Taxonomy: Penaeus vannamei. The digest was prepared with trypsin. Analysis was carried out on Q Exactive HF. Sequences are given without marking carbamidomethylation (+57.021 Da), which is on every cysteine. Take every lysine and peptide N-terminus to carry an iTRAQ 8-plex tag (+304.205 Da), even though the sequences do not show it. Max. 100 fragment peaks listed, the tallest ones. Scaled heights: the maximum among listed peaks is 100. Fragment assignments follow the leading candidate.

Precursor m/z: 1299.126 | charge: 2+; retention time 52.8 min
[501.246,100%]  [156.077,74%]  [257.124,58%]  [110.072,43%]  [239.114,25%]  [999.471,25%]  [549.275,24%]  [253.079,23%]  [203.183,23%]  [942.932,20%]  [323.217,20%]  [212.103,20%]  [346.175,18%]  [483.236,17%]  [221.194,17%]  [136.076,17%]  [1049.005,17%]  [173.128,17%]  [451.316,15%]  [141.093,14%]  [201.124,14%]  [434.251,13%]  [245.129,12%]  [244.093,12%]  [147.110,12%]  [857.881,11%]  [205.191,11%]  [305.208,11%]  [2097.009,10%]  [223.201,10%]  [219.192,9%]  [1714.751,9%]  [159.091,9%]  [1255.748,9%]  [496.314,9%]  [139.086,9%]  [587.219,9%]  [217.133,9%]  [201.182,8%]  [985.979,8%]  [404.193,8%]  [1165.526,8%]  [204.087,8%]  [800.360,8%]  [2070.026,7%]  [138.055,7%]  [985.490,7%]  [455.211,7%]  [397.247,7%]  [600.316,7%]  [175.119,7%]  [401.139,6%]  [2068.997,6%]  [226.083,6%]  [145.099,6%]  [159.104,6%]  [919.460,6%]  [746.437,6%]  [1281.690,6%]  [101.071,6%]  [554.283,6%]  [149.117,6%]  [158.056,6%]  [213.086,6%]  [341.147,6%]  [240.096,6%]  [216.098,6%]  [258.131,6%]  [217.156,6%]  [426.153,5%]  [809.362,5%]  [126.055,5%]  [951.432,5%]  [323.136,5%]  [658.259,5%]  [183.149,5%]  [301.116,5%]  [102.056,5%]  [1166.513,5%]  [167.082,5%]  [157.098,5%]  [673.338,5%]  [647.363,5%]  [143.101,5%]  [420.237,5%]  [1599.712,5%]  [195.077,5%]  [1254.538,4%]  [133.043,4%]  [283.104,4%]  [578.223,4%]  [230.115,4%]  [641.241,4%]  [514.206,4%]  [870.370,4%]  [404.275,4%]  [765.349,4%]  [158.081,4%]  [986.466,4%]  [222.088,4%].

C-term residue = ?
Histidine, H.

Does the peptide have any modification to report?
No, nothing to report.

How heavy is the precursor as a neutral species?
By the relation M = (m/z − 1.00728) × 2, M is 2596.237 Da.

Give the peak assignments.
y1 156.077
y2 257.124
y3 404.193
y4 501.246
y5 600.316
b1 434.251
b2 549.275
b4 765.349
b5 951.432
b7 1165.526
b10 1599.712
b10++ 800.360
b11 1714.751
b11++ 857.881
b13++ 942.932
b14++ 999.471
b15 2097.009
b15++ 1049.005
y2-H2O 239.114
y4-H2O 483.236
a15 2068.997
int PF-CO 217.133
int PF 245.129
int PFT 346.175
immonium E 102.056
immonium H 110.072
immonium Y 136.076
immonium W 159.091

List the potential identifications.
1) EDSEWVDRYDDIGLVPFTH: 0.99